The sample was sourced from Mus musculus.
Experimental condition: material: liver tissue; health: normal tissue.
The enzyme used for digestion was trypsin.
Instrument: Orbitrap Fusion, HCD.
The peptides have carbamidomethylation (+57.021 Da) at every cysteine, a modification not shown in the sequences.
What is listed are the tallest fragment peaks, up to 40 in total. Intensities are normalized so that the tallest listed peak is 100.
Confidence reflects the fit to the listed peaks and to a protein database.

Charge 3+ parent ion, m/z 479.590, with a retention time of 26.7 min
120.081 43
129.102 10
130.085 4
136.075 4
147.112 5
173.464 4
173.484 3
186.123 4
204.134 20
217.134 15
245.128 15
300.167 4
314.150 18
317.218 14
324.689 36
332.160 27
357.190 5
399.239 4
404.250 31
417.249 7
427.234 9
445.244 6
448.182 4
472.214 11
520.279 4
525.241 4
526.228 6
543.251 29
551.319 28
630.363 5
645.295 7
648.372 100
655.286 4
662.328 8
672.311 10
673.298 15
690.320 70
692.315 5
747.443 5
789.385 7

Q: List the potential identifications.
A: K[GG]NDAFVPFSIGK
Estimated probability: 0.99

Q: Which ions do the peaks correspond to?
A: 120.081 imm. F, 129.102 y(1)-H2O, 130.085 y(1)-NH3, 147.112 y(1), 186.123 y(2)-H2O, 204.134 y(2), 217.134 int. PF-CO, 245.128 int. PF, 314.150 int. PFS-H2O, 317.218 y(3), 324.689 y(6)²⁺, 332.160 int. PFS, 357.190 b(2), 404.250 y(4), 445.244 int. PFSI, 448.182 int. NDAF, 472.214 b(3), 525.241 b(4)-H2O, 526.228 b(4)-NH3, 543.251 b(4), 551.319 y(5), 630.363 y(6)-H2O, 648.372 y(6), 662.328 a(5), 672.311 b(5)-H2O, 673.298 b(5)-NH3, 690.320 b(5), 747.443 y(7), 789.385 b(6)

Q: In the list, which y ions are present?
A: y1, y2, y3, y4, y5, y6 and y7.

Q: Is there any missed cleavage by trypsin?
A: The peptide contains none.